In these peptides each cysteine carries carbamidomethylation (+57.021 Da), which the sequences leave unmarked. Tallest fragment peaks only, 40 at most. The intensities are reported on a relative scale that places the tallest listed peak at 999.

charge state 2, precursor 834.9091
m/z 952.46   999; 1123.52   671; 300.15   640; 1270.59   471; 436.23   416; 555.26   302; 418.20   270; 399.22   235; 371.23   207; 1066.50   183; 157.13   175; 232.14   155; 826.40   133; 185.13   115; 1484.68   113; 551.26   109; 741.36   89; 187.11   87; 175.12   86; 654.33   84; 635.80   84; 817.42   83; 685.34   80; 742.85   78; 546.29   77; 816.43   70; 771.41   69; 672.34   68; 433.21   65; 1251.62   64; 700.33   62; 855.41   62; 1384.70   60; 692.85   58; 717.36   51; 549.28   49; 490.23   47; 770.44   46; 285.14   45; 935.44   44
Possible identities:
1. AIDVFGNPNSVHGEGR: 0.99
Chemical formula: C71H109N23O24
Monoisotopic mass: 1667.8016 Da
Intensity explained: 83%
Bonds covered: 13 of 15
Observed mass: 1667.804 Da
Residues the ladder does not order: A1-I2, G13-E14
Peak annotations: 952.46 y9, 1123.52 y11, 300.15 b3, 1270.59 y12, 555.26 y5, 418.20 y4, 399.22 b4, 371.23 a4, 1066.50 y10, 157.13 a2, 232.14 y2, 826.40 precursor-NH3(2+), 185.13 b2, 1484.68 y14, 741.36 y7, 187.11 int SV, 175.12 y1, 654.33 y6, 635.80 y12(2+), 685.34 y13(2+), 742.85 y14(2+), 546.29 b5, 1251.62 b12, 700.33 b7-NH3, 855.41 y8, 717.36 b7, 935.44 y9-NH3

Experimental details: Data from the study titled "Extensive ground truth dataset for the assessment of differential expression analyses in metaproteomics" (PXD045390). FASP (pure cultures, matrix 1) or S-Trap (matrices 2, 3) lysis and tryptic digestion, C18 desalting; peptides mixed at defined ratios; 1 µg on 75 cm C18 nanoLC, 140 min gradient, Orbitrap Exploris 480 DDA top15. The sample was digested using trypsin. Setup: Orbitrap Exploris 480, HCD.